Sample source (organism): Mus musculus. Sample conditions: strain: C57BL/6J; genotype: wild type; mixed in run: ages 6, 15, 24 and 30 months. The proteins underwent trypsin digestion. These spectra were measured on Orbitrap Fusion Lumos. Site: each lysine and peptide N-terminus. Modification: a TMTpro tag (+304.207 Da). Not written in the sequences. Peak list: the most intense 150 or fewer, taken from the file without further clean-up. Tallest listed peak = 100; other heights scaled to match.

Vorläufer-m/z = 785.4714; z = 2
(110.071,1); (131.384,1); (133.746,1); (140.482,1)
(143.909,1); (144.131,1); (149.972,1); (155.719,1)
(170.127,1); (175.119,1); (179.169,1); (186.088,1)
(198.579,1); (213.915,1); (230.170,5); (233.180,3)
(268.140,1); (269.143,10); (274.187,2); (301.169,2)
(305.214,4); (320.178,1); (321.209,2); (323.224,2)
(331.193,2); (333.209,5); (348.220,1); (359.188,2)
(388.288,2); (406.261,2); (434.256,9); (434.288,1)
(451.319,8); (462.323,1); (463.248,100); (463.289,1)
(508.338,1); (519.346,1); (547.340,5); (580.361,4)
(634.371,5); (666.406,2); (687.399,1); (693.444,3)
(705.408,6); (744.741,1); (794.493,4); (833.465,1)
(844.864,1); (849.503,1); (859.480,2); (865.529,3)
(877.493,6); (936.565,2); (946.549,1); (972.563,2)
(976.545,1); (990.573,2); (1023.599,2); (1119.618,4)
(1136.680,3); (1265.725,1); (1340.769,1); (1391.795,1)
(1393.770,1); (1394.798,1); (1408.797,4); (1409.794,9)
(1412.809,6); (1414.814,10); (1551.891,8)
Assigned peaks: y1+ 451.32, y2+ 580.36, y3+ 693.44, y4+ 794.49, y5+ 865.53, y6+ 936.57, y7+ 1023.60, y8+ 1136.68, b1+ 434.26, b2+ 547.34, b3+ 634.37, b4+ 705.41, b6+ 877.49, b7+ 990.57, b8+ 1119.62, y1-NH3+ 434.29, b4-H2O+ 687.40, b6-H2O+ 859.48, b7-H2O+ 972.56, a1+ 406.26, a2+ 519.35, a6+ 849.50, whole tag 305.21
First choice: ELSAATLEK (prob. 99%)
Mods: only the fixed ones
Elemental formula: C57[13C]14H122N12[15N]4O22
Precursor error: +0.8 ppm
Backbone bonds with an ion: 8 of 8
Observed mass: 1568.928 Da